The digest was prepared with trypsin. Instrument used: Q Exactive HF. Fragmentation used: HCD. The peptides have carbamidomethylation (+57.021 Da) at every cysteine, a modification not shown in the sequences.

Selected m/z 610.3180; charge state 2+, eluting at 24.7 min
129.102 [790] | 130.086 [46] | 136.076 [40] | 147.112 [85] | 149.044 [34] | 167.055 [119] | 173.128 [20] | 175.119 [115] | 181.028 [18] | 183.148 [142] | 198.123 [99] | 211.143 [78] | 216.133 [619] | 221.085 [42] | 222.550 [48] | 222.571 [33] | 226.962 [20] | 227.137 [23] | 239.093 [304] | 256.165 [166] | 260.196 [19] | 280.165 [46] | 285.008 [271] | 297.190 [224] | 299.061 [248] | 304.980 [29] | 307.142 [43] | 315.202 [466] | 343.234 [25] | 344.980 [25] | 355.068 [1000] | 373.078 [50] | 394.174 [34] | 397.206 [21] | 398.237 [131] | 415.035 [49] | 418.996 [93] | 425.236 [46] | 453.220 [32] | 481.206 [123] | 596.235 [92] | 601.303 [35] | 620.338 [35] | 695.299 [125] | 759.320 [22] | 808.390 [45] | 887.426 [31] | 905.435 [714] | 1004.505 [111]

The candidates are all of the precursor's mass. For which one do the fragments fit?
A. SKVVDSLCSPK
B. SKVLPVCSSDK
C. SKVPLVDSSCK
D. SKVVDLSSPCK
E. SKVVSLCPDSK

C - SKVPLVDSSCK.

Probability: 0.99
Interpreted peaks:
y1-H2O	129.102
y1-NH3	130.086
y1	147.112
internal-PL-CO	183.148
b2-H2O	198.123
internal-PL	211.143
b2	216.133
b3-H2O	297.190
y2	307.142
b3	315.202
y3	394.174
internal-PLVD	425.236
y8^2	453.220
y4	481.206
y5	596.235
y6	695.299
y7	808.390
y8-H2O	887.426
y8	905.435
y9	1004.505